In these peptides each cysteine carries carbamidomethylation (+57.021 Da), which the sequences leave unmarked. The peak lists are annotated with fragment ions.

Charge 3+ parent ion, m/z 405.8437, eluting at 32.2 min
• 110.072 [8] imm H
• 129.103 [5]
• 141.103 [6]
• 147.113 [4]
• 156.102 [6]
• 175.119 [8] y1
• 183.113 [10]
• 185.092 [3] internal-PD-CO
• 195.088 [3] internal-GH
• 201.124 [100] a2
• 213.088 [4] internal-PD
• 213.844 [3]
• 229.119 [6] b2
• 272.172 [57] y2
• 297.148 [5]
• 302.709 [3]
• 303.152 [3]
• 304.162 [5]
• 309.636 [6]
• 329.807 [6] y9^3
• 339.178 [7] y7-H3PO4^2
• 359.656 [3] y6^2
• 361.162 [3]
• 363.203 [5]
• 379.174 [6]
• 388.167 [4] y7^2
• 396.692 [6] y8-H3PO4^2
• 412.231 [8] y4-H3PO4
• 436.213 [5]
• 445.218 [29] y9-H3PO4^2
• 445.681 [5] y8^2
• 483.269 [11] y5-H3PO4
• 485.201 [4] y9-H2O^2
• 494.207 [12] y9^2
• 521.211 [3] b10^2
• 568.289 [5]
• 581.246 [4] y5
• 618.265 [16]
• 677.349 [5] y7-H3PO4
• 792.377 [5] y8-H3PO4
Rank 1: DLPDGHAAS(+79.97)PR
ID confidence: 99%
Runners-up: none close
Elemental formula: C47H75N16O20P
Calculated mass: 1214.5081 Da
Precursor error: +0.9 ppm
Explained intensity: 76%
Bonds covered: 7 of 10

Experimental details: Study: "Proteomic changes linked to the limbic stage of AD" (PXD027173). The sample was prepared from Homo sapiens. Cryostat sections lysed in SDS/DTT, alkylated, ethanol precipitated; lysines chemically acetylated with NAS-d3 for global/acetylome, or Fe(III)-IMAC phosphopeptide enrichment; tryptic digestion; nanoLC C18 on Q Exactive HF-X, top20 or top15 DDA. Conditions of this sample: material: brain tissue, hippocampal formation; clinical group: Alzheimer's disease (Braak stage III-IV); extract: Fe(III)-IMAC phosphopeptide enrichment. Enzyme used for proteolysis: trypsin. The method of fragmentation was HCD.